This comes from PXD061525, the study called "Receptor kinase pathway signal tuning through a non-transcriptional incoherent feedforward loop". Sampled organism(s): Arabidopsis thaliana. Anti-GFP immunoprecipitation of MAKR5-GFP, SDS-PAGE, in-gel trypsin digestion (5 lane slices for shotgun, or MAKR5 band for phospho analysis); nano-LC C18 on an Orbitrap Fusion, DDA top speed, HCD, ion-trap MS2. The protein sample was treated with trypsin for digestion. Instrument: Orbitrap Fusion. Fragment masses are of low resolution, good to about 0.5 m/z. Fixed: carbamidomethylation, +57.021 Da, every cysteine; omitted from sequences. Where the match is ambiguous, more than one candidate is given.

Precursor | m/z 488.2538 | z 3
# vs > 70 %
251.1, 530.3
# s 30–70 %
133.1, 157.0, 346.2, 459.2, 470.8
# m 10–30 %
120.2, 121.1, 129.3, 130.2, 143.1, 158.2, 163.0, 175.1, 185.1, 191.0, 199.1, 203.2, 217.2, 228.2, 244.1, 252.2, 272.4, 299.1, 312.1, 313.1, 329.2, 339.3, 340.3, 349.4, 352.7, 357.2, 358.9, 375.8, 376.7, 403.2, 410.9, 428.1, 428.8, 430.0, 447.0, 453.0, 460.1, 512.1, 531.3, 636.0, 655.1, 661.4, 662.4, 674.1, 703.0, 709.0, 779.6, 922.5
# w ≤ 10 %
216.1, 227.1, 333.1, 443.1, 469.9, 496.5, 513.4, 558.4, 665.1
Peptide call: ALNELNFMALNGR
Reliability: 0.99
Chemical formula: C63H103N19O19S
Calculated monoisotopic mass: 1461.7398 Da
Error: -0.2 ppm
Share of listed intensity explained: 34%
Bonds covered: 9 of 12
Neutral mass: 1461.740 Da
Identified fragments:
y5	530.3
y4	459.2
a2 or y1-H2O	157.0
y3	346.2
y5 M+1	531.3
imm. F	120.2
y3-NH3	329.2
b2	185.1
y1	175.1
y6	661.4
b3	299.1
y8	922.5
b4	428.1